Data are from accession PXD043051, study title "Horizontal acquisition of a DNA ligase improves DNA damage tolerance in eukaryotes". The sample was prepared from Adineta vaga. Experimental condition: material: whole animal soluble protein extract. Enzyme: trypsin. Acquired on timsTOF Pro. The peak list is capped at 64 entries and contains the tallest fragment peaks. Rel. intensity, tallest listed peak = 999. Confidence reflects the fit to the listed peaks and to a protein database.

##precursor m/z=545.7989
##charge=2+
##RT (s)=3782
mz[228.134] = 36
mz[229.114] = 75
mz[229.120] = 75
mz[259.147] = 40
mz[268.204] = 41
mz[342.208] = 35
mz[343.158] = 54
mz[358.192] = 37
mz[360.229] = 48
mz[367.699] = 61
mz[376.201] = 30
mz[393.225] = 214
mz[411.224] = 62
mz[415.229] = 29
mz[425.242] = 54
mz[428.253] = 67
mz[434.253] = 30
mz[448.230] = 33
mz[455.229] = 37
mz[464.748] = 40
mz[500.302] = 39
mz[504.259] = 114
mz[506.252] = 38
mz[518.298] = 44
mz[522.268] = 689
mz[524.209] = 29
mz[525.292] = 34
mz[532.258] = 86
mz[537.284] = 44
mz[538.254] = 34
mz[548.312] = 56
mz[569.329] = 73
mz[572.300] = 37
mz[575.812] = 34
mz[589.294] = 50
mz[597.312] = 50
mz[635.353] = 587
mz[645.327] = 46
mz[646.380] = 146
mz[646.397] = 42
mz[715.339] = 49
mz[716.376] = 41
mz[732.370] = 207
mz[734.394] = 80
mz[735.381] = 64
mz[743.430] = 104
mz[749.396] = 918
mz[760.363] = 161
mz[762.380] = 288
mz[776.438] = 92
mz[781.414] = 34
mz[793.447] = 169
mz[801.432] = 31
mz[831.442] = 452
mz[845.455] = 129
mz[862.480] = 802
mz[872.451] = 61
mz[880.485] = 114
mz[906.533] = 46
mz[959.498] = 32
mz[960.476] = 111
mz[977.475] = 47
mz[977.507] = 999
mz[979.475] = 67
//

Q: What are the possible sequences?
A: IDLNIEFAR [99%]

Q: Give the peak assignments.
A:
228.13	int(LN)
229.12	b(2)
376.20	y(3)-NH3
393.23	y(3)
504.26	y(4)-H2O
522.27	y(4)
537.28	prec-NH3²⁺
569.33	b(5)
635.35	y(5)
732.37	y(6)-NH3
749.40	y(6)
862.48	y(7)
959.50	y(8)-H2O
960.48	y(8)-NH3
977.51	y(8)

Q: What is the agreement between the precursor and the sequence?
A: From the calculated m/z, 545.7982, an error of +1.3 ppm follows.

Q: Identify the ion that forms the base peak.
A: The peak at m/z 977.507 comes from y(8), that is, the last 8 residues (DLNIEFAR), charge 1+.

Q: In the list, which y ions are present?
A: y3, y4, y5, y6, y7 and y8.